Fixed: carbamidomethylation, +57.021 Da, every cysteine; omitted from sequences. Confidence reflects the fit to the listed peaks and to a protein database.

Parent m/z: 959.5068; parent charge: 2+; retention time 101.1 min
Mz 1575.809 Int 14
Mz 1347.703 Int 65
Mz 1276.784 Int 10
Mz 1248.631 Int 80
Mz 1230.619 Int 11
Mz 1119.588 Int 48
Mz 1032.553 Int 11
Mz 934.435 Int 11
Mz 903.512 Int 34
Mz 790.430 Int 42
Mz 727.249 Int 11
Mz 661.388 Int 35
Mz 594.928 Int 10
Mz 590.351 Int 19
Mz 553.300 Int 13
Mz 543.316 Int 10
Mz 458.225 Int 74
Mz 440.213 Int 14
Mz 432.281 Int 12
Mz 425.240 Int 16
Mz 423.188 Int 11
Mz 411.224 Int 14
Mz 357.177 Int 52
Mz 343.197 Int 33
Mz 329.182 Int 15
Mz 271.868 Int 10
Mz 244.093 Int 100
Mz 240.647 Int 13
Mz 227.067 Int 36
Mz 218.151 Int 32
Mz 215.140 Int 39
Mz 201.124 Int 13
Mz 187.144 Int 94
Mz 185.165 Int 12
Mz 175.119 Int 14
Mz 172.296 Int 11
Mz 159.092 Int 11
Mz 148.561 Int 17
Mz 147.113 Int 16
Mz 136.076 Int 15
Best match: TLQDIVESELEAGTTLAK - 99%
Calculated mass: 1916.9943 Da; Error: +2.5 ppm; Share of listed intensity explained: 77%; Bond coverage: 14 of 17; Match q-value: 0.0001; Residues whose order the peaks leave open: T1-L2, G13-T14, T15-L16
Assignments:
Mz 1575.809 Int 14 = y15
Mz 1347.703 Int 65 = y13
Mz 1276.784 Int 10 = n/a
Mz 1248.631 Int 80 = y12
Mz 1230.619 Int 11 = y12-H2O
Mz 1119.588 Int 48 = y11
Mz 1032.553 Int 11 = y10
Mz 934.435 Int 11 = n/a
Mz 903.512 Int 34 = y9
Mz 790.430 Int 42 = y8
Mz 727.249 Int 11 = n/a
Mz 661.388 Int 35 = y7
Mz 594.928 Int 10 = n/a
Mz 590.351 Int 19 = y6
Mz 553.300 Int 13 = b5-H2O
Mz 543.316 Int 10 = n/a
Mz 458.225 Int 74 = b4
Mz 440.213 Int 14 = b4-H2O
Mz 432.281 Int 12 = y4
Mz 425.240 Int 16 = n/a
Mz 423.188 Int 11 = n/a
Mz 411.224 Int 14 = n/a
Mz 357.177 Int 52 = LQD internal
Mz 343.197 Int 33 = b3
Mz 329.182 Int 15 = n/a
Mz 271.868 Int 10 = n/a
Mz 244.093 Int 100 = QD internal
Mz 240.647 Int 13 = n/a
Mz 227.067 Int 36 = n/a
Mz 218.151 Int 32 = y2
Mz 215.140 Int 39 = b2
Mz 201.124 Int 13 = y2-NH3
Mz 187.144 Int 94 = a2
Mz 185.165 Int 12 = n/a
Mz 175.119 Int 14 = n/a
Mz 172.296 Int 11 = n/a
Mz 159.092 Int 11 = n/a
Mz 148.561 Int 17 = n/a
Mz 147.113 Int 16 = y1
Mz 136.076 Int 15 = n/a

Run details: Protein cleavage by trypsin. Acquisition was done on Q Exactive.